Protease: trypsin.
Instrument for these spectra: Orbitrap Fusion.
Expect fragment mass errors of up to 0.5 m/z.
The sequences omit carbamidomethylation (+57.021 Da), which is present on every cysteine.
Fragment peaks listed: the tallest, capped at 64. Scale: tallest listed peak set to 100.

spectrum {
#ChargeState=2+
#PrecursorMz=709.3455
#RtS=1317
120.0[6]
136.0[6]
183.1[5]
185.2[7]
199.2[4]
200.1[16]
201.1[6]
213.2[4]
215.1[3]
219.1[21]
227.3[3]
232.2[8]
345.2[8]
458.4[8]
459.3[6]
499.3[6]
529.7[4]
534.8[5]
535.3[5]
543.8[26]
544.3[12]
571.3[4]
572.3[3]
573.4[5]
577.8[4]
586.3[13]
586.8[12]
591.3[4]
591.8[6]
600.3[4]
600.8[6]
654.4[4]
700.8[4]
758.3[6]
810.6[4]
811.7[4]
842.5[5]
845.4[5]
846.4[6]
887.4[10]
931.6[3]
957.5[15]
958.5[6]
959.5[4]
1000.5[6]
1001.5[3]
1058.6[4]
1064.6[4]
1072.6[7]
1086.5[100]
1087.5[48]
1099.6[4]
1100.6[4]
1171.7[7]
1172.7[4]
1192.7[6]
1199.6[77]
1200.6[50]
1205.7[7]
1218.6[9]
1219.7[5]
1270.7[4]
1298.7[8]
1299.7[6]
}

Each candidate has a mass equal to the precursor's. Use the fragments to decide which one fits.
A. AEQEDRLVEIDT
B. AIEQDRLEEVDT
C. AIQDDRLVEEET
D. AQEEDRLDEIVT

Candidate D: AQEEDRLDEIVT.

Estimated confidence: high
Marked peaks: 120.0 y1, 183.1 b2-NH3, 200.1 b2, 219.1 y2, 543.8 b9++, 573.4 b5, 842.5 b7, 957.5 b8, 958.5 b8 iso1, 1058.6 a9, 1072.6 y9-NH3, 1086.5 b9, 1087.5 b9 iso1, 1171.7 a10, 1199.6 b10, 1200.6 b10 iso1, 1218.6 y10, 1219.7 y10 iso1, 1270.7 a11, 1298.7 b11, 1299.7 b11 iso1